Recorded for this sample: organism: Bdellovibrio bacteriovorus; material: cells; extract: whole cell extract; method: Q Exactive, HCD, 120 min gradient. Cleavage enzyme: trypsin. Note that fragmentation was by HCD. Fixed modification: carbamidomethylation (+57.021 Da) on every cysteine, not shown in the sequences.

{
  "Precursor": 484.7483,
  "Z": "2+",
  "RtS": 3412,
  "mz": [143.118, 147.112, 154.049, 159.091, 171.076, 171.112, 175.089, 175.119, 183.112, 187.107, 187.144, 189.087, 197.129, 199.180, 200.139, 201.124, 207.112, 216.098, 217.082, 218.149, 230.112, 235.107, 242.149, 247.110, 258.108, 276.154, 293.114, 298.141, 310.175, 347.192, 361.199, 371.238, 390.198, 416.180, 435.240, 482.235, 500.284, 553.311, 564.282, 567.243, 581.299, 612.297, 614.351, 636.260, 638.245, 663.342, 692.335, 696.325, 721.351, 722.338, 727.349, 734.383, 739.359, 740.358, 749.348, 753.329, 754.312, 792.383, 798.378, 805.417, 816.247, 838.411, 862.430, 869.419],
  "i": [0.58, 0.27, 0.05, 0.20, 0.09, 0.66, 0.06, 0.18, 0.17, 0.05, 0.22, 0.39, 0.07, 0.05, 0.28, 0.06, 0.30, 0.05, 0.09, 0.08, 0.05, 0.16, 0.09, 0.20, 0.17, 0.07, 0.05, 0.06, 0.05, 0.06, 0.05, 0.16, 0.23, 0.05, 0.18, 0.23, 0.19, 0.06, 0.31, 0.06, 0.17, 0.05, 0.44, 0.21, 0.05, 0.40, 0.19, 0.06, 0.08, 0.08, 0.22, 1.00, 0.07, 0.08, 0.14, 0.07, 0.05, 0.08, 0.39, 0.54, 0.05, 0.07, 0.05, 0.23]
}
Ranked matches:
#1 VAAYEIM(ox)R - firm, 99%
Precursor error: +2.4 ppm
Share of listed intensity explained: 46%
Bond coverage: 6 of 7
Neutral mass: 967.482 Da
Labelled peaks: 734.38 = y6-CH4SO, 171.11 = b2, 143.12 = a2, 805.42 = y7-CH4SO, 663.34 = y5-CH4SO, 798.38 = y6, 564.28 = y4, 869.42 = y7, 727.35 = y5, 500.28 = y4-CH4SO, 175.12 = y1, 435.24 = y3, 371.24 = y3-CH4SO, 242.15 = b3